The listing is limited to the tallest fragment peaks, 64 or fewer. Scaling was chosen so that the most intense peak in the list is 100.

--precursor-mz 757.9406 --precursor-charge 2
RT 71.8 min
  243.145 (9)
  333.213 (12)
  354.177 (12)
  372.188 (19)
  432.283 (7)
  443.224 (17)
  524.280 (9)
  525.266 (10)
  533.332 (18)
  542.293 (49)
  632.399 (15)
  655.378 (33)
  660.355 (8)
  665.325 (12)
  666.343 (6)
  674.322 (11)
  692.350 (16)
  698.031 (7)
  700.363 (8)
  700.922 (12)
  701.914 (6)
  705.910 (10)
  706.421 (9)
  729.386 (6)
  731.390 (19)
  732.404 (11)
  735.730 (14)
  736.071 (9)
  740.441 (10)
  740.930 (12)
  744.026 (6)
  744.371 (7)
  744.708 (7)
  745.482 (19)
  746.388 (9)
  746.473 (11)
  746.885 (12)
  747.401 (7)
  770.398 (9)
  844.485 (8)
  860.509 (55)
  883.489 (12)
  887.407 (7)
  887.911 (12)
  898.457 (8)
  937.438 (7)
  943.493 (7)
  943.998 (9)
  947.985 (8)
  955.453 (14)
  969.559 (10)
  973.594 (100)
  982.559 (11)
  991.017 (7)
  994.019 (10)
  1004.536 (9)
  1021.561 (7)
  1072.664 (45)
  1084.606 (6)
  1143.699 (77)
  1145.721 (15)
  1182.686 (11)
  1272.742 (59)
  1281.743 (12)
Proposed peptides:
  NKEAVIDIVTVVSK, probability 0.99
Molecular formula: C67H119N17O22
Monoisotopic mass: 1513.8716 Da
Mass error: -3.2 ppm
Backbone bonds with an ion: 12 of 13
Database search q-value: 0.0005
Residues the ladder does not order: S13-K14
Assignments:
y(3): 333.213
y(4): 432.283
y(5): 533.332
y(6): 632.399
y(7): 745.482
y(8): 860.509
y(9): 973.594
y(10): 1072.664
y(11): 1143.699
y(12): 1272.742
y(13)++: 700.922
b(2): 243.145
b(3): 372.188
b(4): 443.224
b(5): 542.293
b(6): 655.378
b(7): 770.398
b(8): 883.489
b(9): 982.559
b(12): 1281.743
b(3)-H2O: 354.177
b(5)-H2O: 524.280
b(5)-NH3: 525.266

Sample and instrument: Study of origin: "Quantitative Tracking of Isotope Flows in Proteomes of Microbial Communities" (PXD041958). The sample: organism: acid mine drainage microbial community; material: biofilm; time: time point 0; setting: laboratory bioreactor, 40 °C, aerobic. Peptides were produced with trypsin as the protease. The peptide ions were fragmented by CID; the mass spectrometer was LTQ Orbitrap Velos.